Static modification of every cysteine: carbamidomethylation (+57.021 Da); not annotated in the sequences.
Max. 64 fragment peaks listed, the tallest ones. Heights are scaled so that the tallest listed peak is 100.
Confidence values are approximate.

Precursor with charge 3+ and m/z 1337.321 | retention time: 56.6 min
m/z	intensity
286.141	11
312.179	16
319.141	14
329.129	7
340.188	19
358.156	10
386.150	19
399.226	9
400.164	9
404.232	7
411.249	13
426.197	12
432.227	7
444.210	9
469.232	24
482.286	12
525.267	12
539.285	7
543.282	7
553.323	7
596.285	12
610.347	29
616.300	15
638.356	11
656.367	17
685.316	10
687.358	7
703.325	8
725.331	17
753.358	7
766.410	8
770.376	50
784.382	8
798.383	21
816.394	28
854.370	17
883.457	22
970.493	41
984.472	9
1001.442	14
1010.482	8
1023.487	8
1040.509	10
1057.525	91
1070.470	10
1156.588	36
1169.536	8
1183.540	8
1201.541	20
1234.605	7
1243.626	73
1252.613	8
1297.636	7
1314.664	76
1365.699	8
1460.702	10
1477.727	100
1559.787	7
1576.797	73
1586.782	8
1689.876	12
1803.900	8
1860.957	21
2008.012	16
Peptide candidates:
- EKADVLCPAGCPLEEFSVFGNIVYASVSSICGAAVHR [99%]
Mods: only the fixed ones
Theoretical neutral mass: 4008.9172 Da
Explained intensity: 83%
Backbone bonds with an ion: 22 of 36
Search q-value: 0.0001
Fragment annotation: y2 at 312.179, y3 at 411.249, y4 at 482.286, y5 at 553.323, y6 at 610.347, y7 at 770.376, y8 at 883.457, y9 at 970.493, y10 at 1057.525, y11 at 1156.588, y12 at 1243.626, y13 at 1314.664, y14 at 1477.727, y15 at 1576.797, y16 at 1689.876, y18 at 1860.957, y19 at 2008.012, b4 at 444.210, b5 at 543.282, b6 at 656.367, b7 at 816.394, b11 at 1201.541, y7-NH3 at 753.358, y10-NH3 at 1040.509, y13-NH3 at 1297.636, y14-NH3 at 1460.702, b4-H2O at 426.197, b5-H2O at 525.267, b6-H2O at 638.356, b7-H2O at 798.383, b10-H2O at 1023.487, b11-H2O at 1183.540, ADV internal at 286.141, FGN internal at 319.141, CPA internal at 329.129, PLE internal at 340.188, CPAG internal at 386.150, ADVL internal at 399.226, FGNI internal at 432.227, PLEE internal at 469.232, PAGCPL internal at 596.285, PLEEF internal at 616.300

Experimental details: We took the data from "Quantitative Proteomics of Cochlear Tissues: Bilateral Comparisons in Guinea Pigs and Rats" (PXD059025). Species listed for the study: Rattus norvegicus and Cavia porcellus. Conditions of this sample: run type: fraction series; material: cochlea (whole tissue); health: healthy; extract: SDS-PAGE in-gel trypsin digest; fraction: gel slice 4. The digestion used trypsin. Fragment spectra were generated by HCD and measured on Q Exactive.